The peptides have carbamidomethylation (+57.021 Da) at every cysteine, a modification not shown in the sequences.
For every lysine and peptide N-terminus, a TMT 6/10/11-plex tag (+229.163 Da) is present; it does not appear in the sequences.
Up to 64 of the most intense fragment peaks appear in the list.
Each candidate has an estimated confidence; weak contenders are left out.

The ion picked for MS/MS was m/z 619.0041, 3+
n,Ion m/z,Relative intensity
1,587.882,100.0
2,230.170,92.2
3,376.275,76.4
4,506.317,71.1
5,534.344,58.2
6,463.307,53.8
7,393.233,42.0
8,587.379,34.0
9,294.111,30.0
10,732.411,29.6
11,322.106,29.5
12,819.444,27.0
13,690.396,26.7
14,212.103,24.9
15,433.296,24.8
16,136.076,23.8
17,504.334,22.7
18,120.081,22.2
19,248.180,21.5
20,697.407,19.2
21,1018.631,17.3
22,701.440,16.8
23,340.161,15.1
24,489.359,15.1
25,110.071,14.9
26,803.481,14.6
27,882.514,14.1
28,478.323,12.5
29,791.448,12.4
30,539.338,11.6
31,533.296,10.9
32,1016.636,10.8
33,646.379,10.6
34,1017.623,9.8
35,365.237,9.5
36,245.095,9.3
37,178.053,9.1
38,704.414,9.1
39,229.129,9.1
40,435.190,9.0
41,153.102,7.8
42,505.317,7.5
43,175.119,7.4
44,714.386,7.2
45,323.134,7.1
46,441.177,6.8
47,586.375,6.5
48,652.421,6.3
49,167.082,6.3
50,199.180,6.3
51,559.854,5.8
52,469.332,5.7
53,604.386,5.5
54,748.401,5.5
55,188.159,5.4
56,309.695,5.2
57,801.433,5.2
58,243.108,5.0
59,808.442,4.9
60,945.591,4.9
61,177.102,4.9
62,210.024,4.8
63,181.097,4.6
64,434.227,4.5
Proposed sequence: YLPESPNQYASK
Confidence: confident
PTMs: only the fixed ones
Elemental formula: C79[13C]8H133N17[15N]2O25
Share of listed intensity explained: 46%
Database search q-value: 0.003
Stretches of unproven order: P3-E4, P6-Q8
Fragment matches: 230.170 [cleaved tag], 376.275 [y1], 506.317 [b2], 534.344 [y3], 463.307 [y2], 393.233 [b1], 732.411 [b4], 819.444 [b5], 136.076 [imm. Y], 697.407 [y4], 340.161 [PNQ internal], 478.323 [a2], 791.448 [a5], 365.237 [a1], 704.414 [a4], 801.433 [b5-H2O], 808.442 [y5-NH3]

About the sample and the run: Proteins were proteolysed with trypsin.